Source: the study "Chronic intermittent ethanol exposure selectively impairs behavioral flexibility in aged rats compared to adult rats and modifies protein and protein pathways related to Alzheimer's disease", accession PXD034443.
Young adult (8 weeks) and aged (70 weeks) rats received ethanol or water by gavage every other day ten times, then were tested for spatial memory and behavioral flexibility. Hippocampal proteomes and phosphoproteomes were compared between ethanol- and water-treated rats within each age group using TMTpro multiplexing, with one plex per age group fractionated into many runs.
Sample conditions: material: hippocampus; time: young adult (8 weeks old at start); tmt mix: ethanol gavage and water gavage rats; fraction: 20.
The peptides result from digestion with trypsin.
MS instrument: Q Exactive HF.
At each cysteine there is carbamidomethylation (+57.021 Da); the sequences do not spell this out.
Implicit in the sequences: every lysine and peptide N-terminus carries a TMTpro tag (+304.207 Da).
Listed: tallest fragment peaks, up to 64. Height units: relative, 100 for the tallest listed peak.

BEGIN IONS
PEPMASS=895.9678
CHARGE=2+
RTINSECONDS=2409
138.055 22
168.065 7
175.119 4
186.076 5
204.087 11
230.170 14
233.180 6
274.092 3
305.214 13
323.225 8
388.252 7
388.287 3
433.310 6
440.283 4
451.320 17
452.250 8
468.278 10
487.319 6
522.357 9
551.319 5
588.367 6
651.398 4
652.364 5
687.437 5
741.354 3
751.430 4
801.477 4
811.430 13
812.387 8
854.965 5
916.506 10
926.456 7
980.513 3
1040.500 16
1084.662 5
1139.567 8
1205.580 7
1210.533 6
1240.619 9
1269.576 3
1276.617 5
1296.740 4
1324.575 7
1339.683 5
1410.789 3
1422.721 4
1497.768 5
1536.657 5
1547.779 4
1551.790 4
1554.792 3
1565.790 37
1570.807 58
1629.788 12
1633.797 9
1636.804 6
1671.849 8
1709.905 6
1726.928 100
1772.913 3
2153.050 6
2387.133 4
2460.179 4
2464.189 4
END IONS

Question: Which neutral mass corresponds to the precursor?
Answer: With 1.00728 as the proton mass, (m/z − 1.00728) × 2 = 1789.921 Da.

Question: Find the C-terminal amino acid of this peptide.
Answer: Lysine, i.e. K.

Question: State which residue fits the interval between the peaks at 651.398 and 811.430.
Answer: Delta = 160.032; match: cysteine (C) with carbamidomethylation (residue mass 160.031).

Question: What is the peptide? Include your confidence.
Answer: {"M[+15.9949]VTVNDCEAK": 0.99}

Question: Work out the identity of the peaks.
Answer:
y1 451.320
y2 522.357
y3 651.398
y4 811.430
y5 926.456
y6 1040.500
y7 1139.567
y8 1240.619
y9 1339.683
b1 452.250
b2 551.319
b3 652.364
b4 751.430
b6 980.513
b8 1269.576
y1-H2O 433.310
b2-CH4SO 487.319
b3-CH4SO 588.367
b4-CH4SO 687.437
b5-CH4SO 801.477
b6-CH4SO 916.506
b8-CH4SO 1205.580
b9-CH4SO 1276.617
cleaved tag 305.214

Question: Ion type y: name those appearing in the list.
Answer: y1, y2, y3, y4, y5, y6, y7, y8 and y9.

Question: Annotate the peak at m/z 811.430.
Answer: The peak at m/z 811.430 is y4: the last 4 residues (CEAK), charge 1+.

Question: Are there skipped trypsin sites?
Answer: Missed sites: 0.

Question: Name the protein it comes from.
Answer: Sodium- and chloride-dependent GABA transporter 3 (Slc6a11, P31647), residues 601 to 610.